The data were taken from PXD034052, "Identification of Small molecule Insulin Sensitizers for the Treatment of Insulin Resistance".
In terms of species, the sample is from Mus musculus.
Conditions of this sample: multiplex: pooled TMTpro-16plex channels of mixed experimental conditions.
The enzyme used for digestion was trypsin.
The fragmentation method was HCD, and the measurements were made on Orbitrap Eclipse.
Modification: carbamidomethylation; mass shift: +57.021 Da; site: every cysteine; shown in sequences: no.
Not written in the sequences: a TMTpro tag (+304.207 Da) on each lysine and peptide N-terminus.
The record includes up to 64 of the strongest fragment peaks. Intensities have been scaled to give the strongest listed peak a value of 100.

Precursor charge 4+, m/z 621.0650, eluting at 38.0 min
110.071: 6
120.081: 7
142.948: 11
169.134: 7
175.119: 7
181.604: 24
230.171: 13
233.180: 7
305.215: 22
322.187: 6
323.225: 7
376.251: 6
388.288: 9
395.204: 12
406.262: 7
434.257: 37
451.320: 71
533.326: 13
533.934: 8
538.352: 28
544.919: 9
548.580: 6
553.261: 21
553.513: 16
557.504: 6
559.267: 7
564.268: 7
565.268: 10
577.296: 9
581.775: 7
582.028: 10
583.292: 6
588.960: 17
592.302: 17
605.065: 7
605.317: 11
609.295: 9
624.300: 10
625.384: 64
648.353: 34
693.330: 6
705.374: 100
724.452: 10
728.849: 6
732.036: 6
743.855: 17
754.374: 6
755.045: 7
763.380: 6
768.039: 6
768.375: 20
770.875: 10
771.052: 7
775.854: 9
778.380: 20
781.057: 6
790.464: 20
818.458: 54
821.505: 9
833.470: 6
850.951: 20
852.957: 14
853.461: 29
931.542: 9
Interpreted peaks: {"305.215": "cleaved tag", "406.262": "a1", "434.257": "b1", "451.320": "y1", "533.326": "b2", "538.352": "y2", "605.065": "p-CH4SO^4", "605.317": "p-CH4SO^4+i", "625.384": "y3", "648.353": "b3", "705.374": "b4", "724.452": "y4", "743.855": "y12-CH4SO^2", "775.854": "y12^2", "790.464": "a5", "818.458": "b5", "821.505": "y5", "931.542": "b6"}
Top hit: EVDGLLTSDPM[Oxidation]GSPVSSK + a calcium ion in place of two protons (+37.947 Da) (site open)
Estimated confidence: moderate, 80%
Other possibilities: EVDGLLTSDP[Oxidation]MGSPVSSK and a calcium ion in place of two protons (+37.947 Da), position not fixed by the fragments, very weak, 10%
Precursor neutral mass: 2480.231 Da